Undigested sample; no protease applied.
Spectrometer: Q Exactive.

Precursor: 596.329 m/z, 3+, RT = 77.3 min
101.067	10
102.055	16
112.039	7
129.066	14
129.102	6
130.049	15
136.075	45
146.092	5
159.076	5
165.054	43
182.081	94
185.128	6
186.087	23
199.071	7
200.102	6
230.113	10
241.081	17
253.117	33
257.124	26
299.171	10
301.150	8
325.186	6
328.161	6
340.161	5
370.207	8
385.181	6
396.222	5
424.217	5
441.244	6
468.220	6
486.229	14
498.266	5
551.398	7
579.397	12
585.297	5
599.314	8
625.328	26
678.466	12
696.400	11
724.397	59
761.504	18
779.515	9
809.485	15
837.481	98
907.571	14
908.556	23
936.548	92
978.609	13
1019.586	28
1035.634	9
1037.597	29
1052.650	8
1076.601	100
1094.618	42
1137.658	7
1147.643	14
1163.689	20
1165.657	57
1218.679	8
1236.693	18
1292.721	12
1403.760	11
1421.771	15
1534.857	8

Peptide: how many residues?
17 amino acid residues.

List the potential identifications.
[+42.0106]-SEPIRVLVTGAAGQIAY
Conf.: firm, 99%
Lower-ranked matches: none in contention

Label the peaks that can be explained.
a1	102.055
int GA	129.066
b1	130.049
Imm-Y	136.075
int TG	159.076
y1	182.081
int IA	185.128
int GQ	186.087
int GAA	200.102
int TGA	230.113
b2-H2O	241.081
y2	253.117
int AGQ	257.124
int GQI	299.171
int TGAA	301.150
int AAGQ	328.161
int AGQI	370.207
int PIRVL	579.397
b5	625.328
int PIRVLV	678.466
a6	696.400
b6	724.397
a7	809.485
b7	837.481
a8	908.556
b8	936.548
b9-H2O	1019.586
b9	1037.597
b10-H2O	1076.601
b10	1094.618
a11	1137.658
b11-H2O	1147.643
b11	1165.657
b12-H2O	1218.679
b12	1236.693
b14-H2O	1403.760
b14	1421.771
b15	1534.857